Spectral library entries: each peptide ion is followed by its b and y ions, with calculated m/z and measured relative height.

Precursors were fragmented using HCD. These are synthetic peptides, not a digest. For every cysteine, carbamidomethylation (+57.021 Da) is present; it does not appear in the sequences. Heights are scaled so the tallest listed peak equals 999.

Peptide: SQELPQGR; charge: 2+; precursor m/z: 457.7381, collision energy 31
175.119	36	y1
216.098	410	b2
229.130	54	y4++
232.140	39	y2
285.672	4	y5++
345.140	276	b3
360.199	26	y3
457.252	999	y4
570.336	294	y5
699.378	636	y6
827.437	3	y7

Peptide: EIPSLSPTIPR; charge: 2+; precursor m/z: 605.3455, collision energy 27
175.119	3	y1
243.134	44	b2
272.172	42	y2
292.182	9	y5++
335.698	2	y6++
340.187	4	b3
392.240	2	y7++
427.219	4	b4
484.282	999	y9++
486.303	6	y4
540.303	6	b5
540.824	4	y10++
583.356	175	y5
627.335	3	b6
670.388	161	y6
783.472	74	y7
870.504	73	y8
938.519	2	b9
967.557	190	y9

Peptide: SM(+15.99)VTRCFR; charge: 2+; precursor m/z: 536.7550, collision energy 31
175.119	999	y1
235.075	898	b2
319.663	275	y4++
322.187	227	y2
334.143	248	b3
419.721	333	y6++
482.218	778	y3
898.391	319	b7

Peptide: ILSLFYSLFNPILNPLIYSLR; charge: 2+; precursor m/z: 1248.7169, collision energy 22
175.119	46	y1
375.235	133	y3
538.298	472	y4
574.360	42	b5
651.382	93	y5
737.423	86	b6
824.455	113	b7
861.519	462	y7
937.539	153	b8
975.562	413	y8
1084.608	204	b9
1088.646	150	y9
1198.651	307	b10
1298.783	999	y11
1408.787	38	b12
1412.826	579	y12
1559.894	416	y13
1635.915	53	b14
1672.979	103	y14
1760.010	102	y15
1923.074	48	y16

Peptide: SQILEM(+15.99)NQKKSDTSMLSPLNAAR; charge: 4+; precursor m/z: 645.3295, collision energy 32
175.119	48	y1
216.098	538	b2
246.156	11	y2
317.193	26	y3
321.190	186	y6++
329.182	158	b3
364.706	33	y7++
431.236	139	y4
442.266	31	b4
544.320	74	y5
571.309	27	b5
641.373	999	y6
713.017	11	y19+++
728.405	166	y7
750.712	34	y20+++
778.387	12	b21+++
788.407	44	y21+++
841.489	63	y8
869.411	32	b15++
960.445	10	b8
1004.501	10	y18++

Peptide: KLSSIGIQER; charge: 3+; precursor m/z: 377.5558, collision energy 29
175.119	268	y1
216.614	15	y3++
242.186	59	b2
273.156	11	y4++
304.162	181	y2
329.218	45	b3
416.250	192	b4
432.220	999	y3
529.334	34	b5
545.304	145	y4
586.356	256	b6
602.326	447	y5
699.440	13	b7

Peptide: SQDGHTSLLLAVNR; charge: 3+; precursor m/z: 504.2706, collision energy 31
175.119	87	y1
216.098	68	b2
230.137	12	y4++
286.679	46	y5++
289.162	100	y2
388.230	358	y3
413.688	26	b8++
459.267	999	y4
470.230	42	b9++
525.205	28	b5
562.333	44	y10++
572.352	765	y5
590.844	12	y11++
626.253	39	b6
648.357	89	y12++
685.436	161	y6
713.285	92	b7
798.520	31	y7
826.369	362	b8
885.552	37	y8
939.453	322	b9
986.599	48	y9
1052.537	16	b10

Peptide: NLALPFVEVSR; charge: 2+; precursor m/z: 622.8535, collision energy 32
175.119	18	y1
228.134	483	b2
262.151	8	y2
299.171	471	b3
361.219	27	y3
368.703	1	y6++
412.255	28	b4
417.229	89	y7++
473.771	16	y8++
490.262	25	y4
509.308	1	b5
589.330	32	y5
736.399	40	y6
833.452	999	y7
946.536	181	y8
1017.573	280	y9
1130.657	1	y10

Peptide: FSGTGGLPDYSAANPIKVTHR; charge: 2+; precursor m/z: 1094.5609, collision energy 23
175.119	208	y1
312.178	134	y2
413.226	290	y3
512.294	201	y4
620.304	241	b7
678.873	115	y12++
784.913	720	y14++
832.384	373	b9
850.526	203	y7
898.476	171	y17++
949.000	127	y18++
977.511	268	y19++
1338.596	189	b14
1356.738	240	y12
1568.818	999	y14